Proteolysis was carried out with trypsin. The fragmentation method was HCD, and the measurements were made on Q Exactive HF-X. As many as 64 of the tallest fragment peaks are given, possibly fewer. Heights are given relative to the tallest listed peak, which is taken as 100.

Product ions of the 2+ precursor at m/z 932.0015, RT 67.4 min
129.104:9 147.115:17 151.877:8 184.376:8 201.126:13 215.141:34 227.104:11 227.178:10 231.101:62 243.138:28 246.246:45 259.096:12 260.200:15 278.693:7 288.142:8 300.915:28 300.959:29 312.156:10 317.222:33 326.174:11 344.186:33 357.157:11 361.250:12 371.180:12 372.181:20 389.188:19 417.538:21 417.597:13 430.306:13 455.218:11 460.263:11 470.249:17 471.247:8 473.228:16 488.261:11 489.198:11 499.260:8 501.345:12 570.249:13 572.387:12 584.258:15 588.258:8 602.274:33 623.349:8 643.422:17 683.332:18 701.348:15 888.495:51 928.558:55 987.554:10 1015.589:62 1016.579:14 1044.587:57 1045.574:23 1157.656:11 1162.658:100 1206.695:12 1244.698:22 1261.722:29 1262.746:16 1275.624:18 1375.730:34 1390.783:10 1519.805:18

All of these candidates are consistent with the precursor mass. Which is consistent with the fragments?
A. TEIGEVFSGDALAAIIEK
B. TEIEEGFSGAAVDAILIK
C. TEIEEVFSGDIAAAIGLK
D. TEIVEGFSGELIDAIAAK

C (TEIEEVFSGDIAAAIGLK).

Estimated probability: 0.99
Assigned peaks:
  129.104 y1-H2O
  147.115 y1
  215.141 int(EI-CO)
  231.101 b2
  243.138 int(EI)
  259.096 int(EE)
  260.200 y2
  317.222 y3
  326.174 b3-H2O
  344.186 b3
  372.181 int(EIE)
  430.306 y4
  455.218 b4-H2O
  471.247 int(IEEV)
  473.228 b4
  501.345 y5
  572.387 y6
  584.258 b5-H2O
  602.274 b5
  643.422 y7
  683.332 b6-H2O
  701.348 b6
  928.558 y10
  1015.589 y11
  1162.658 y12
  1244.698 y13-NH3
  1261.722 y13
  1390.783 y14
  1519.805 y15